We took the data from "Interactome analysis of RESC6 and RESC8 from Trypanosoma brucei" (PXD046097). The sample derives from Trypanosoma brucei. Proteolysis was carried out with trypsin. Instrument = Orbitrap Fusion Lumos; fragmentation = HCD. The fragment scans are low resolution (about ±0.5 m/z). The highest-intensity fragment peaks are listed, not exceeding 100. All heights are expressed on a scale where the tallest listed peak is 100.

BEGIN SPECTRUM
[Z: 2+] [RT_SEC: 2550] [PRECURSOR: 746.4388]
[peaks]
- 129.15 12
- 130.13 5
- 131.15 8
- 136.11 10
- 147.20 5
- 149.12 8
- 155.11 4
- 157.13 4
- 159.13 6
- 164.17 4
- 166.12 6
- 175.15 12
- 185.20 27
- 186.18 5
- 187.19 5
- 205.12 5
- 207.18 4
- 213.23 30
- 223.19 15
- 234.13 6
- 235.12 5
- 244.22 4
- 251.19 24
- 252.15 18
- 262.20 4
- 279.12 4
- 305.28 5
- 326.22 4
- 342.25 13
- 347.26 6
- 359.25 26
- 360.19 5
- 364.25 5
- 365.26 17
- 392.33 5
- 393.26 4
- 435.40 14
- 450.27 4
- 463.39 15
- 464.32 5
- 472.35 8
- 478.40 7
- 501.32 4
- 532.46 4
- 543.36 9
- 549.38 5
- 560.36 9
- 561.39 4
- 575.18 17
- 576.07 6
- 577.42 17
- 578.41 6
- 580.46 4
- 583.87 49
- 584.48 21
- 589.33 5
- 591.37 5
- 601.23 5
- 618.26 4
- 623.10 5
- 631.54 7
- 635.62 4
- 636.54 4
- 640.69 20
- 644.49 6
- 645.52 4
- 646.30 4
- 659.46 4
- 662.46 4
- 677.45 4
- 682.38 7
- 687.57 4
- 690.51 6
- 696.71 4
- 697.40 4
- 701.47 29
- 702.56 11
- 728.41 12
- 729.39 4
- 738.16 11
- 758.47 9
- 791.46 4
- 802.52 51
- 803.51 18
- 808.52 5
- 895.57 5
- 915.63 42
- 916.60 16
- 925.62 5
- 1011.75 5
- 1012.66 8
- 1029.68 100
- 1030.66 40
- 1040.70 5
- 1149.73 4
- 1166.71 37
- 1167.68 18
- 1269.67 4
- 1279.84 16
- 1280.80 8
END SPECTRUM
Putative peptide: VILHNLTGTALPSR [99%]
Chemical formula: C66H114N20O19; Monoisotopic mass: 1490.8569 Da; Mass error: +4.1 ppm; Species: Trypanosoma brucei; Order not shown by the fragments: V1-I2
Interpreted peaks: y(1) 175.15 | a(2) 185.20 | b(2) 213.23 | y(2)-H2O 244.22 | y(2) 262.20 | y(3)-NH3 or y(7)-H2O^2 342.25 | y(3) 359.25 | y(3) isotope 360.19 | a(4) 435.40 | b(4) 463.39 | b(4) isotope 464.32 | y(4) 472.35 | y(5) 543.36 | a(5) 549.38 | b(5)-NH3 560.36 | b(5) 577.42 | b(5) isotope 578.41 | y(11)^2 583.87 | y(12)^2 640.69 | y(6) 644.49 | a(6) 662.46 | b(6) 690.51 | y(7) 701.47 | y(7) isotope 702.56 | b(7) 791.46 | y(8) 802.52 | y(8) isotope 803.51 | y(9) 915.63 | y(9) isotope 916.60 | y(10)-NH3 1012.66 | y(10) 1029.68 | y(10) isotope 1030.66 | y(11)-NH3 1149.73 | y(11) 1166.71 | y(11) isotope 1167.68 | y(12) 1279.84 | y(12) isotope 1280.80